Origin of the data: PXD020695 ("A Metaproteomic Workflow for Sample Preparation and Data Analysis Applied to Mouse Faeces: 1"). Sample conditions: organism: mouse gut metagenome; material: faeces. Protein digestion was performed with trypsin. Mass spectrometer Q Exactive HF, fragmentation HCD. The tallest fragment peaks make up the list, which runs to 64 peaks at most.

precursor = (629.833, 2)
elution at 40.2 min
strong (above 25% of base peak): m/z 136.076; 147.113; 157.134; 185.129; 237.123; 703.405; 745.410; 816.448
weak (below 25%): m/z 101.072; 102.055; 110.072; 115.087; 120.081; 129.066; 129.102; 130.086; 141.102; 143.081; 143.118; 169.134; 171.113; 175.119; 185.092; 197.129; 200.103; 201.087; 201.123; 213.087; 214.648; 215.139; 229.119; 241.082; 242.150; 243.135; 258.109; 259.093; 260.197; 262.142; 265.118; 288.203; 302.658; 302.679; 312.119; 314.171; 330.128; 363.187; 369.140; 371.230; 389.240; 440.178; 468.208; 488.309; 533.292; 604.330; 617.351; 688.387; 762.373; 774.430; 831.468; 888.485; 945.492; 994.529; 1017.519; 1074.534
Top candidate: ALEEAGAEVELK
Match confidence: 99%
Molecular formula: C54H91N13O21
Theoretical neutral mass: 1257.6452 Da
Explained intensity: 45%
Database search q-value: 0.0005
Precursor neutral mass: 1257.651 Da
Stretches of unproven order: A1-L2
Fragment matches: 147.113 -> y1, 260.197 -> y2, 389.240 -> y3, 488.309 -> y4, 617.351 -> y5, 688.387 -> y6, 745.410 -> y7, 816.448 -> y8, 945.492 -> y9, 1074.534 -> y10, 185.129 -> b2, 314.171 -> b3, 129.102 -> y1-H2O, 130.086 -> y1-NH3, 371.230 -> y3-H2O, 157.134 -> a2, 200.103 -> int(AGA), 258.109 -> int(EAG), 312.119 -> int(EEA-H2O), 330.128 -> int(EEA), 102.055 -> Imm-E